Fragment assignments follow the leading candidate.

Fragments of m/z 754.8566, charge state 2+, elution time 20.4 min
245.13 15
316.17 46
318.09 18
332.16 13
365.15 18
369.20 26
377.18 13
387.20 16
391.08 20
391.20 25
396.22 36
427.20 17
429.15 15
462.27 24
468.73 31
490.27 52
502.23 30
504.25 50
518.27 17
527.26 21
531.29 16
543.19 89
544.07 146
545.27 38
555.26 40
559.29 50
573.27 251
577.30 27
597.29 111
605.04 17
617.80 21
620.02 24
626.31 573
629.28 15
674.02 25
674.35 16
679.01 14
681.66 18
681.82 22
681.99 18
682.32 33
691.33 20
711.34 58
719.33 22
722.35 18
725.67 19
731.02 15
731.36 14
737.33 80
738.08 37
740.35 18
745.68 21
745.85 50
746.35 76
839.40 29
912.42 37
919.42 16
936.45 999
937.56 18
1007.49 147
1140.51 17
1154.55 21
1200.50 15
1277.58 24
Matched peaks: 369.20 -> y3+ +HGR, 597.29 -> y5+ +PM, 711.34 -> y6+ +N, 839.40 -> y8+ +GA, 936.45 -> y9+ +P, 468.73 -> y9++, 1007.49 -> y10+ +A, 504.25 -> y10++, 1154.55 -> y11+ +F, 626.31 -> y12++ +P, 502.23 -> b5+, 573.27 -> b6+ +A, 912.42 -> b10+, 1140.51 -> b12+ +PM, 1277.58 -> b13+ +H, 919.42 -> y9-NH3+, 617.80 -> y12-NH3++, 681.82 -> y13-H2O++, 682.32 -> y13-NH3++, 555.26 -> b6-H2O+, 545.27 -> a6+, 745.85 -> precursor-H2O++, 746.35 -> precursor-NH3++, 245.13 -> PF internal, 316.17 -> PFA internal
Candidate: AGEPFAPGANPMHGR (prob. 0.99)
Modified residues: none | Molecular formula: C65H97N21O19S | Monoisotopic mass: 1507.6990 Da | Backbone bonds with an ion: 9 of 14 | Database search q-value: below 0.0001 | Protein's organism: Staphylococcus aureus | Order taken from the database: A1-E3, G8-A9, P11-M12, G14-R15

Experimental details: Sample: Staphylococcus aureus. Live cells labelled with biotinylated probes (2 µM) or DMSO, lysed in RIPA, streptavidin enrichment, on-bead trypsin digestion, C18 cleanup; nanoLC C18 60 min gradient, Orbitrap Exploris 480 DDA Top20; Proteome Discoverer 2.5. The sample: strain: USA300 JE2; material: cells; medium: tryptic soy agar with 100 mM MgCl2; time: 24 h growth; extract: streptavidin enrichment of probe-labelled proteins. Protein cleavage by trypsin. Fragmented by CID.